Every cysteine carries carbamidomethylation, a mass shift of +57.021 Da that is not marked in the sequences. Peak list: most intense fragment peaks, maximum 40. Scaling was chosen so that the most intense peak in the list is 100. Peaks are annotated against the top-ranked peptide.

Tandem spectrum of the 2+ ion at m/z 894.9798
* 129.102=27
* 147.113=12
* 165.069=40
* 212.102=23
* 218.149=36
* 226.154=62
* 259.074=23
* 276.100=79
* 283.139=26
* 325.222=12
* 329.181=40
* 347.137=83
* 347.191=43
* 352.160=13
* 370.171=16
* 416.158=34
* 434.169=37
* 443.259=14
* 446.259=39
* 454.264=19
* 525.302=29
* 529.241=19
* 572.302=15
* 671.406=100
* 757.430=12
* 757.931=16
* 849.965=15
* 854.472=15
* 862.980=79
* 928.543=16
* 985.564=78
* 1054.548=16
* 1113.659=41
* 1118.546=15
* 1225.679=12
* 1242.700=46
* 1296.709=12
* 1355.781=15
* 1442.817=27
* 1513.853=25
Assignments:
y1-H2O 129.102
y1 147.113
b2-CH4SO 212.102
y2 218.149
PK internal 226.154
b2-NH3 259.074
b2 276.100
b3-CH4SO 283.139
PKV internal 325.222
y3-H2O 329.181
b3 347.137
y3 347.191
b4-CH4SO 370.171
b4-H2O 416.158
b4 434.169
y4 446.259
PKVE internal 454.264
PKVEA internal 525.302
b5-H2O 529.241
y6 671.406
y15++ 757.430
y15++ isotope 757.931
prec-CH4SO++ 862.980
y9 928.543
y10 985.564
b11-CH4SO 1054.548
y11 1113.659
b11 1118.546
y12-NH3 1225.679
y12 1242.700
y13 1355.781
y14 1442.817
y15 1513.853
Sequence: M(+15.99)QASIEKGGSLPKVEAK (very high, 99%)
Matched intensity: 90% | Source protein: Nucleophosmin (NPM1, P06748) | Precursor neutral mass: 1787.945 Da | Order taken from the database: M1-Q2, G9-L11, P12-K13

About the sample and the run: The specimen is from Homo sapiens. Cleaved with trypsin. MS2 fragmentation method: HCD.